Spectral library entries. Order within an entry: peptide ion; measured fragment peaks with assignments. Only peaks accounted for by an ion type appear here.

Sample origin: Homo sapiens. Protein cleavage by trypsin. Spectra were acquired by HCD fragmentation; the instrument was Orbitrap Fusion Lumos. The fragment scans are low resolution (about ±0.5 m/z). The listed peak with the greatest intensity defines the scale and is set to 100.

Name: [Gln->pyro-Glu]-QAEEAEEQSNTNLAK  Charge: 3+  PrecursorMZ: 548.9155
[147.2 70] <y1>, [155.0 70] <a2>, [183.1 57] <b2>, [200.2 37] <y2-18>, [218.2 88] <y2>,
[284.2 33] <a3>, [312.1 100] <b3>, [331.2 46] <y3>, [423.2 31] <b4-18>, [429.3 26] <y8-18^2>,
[445.3 40] <y4>, [484.3 27] <b9-18^2 or a5>, [546.3 52] <y5>, [603.2 33] <y11^2>, [660.4 59] <y6>,
[747.4 72] <y7>, [748.4 35] <y7 M+1>, [857.5 27] <y8-18>, [986.5 27] <y9-18>, [987.5 35] <y9-17>
Confidence in the match: 99%

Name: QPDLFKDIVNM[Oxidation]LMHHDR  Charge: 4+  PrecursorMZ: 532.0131
[175.1 91] <y1>, [209.1 24] <b2-17>, [324.1 28] <b3-17>, [409.2 27] <y3-18>, [427.1 41] <y3>,
[527.5 98] <precursor-18^4>, [535.4 98] <y8^2>, [564.2 44] <y4>, [584.7 100] <y9^2>, [634.2 26] <y15^3>,
[641.6 86] <y10^2>, [695.4 35] <y5>, [699.1 48] <y11^2>, [836.7 27] <y13^2>
Confidence in the match: 95%
Other possibilities: QPDLFKDIVNMLM[Oxidation]HHDR (confidence 5%)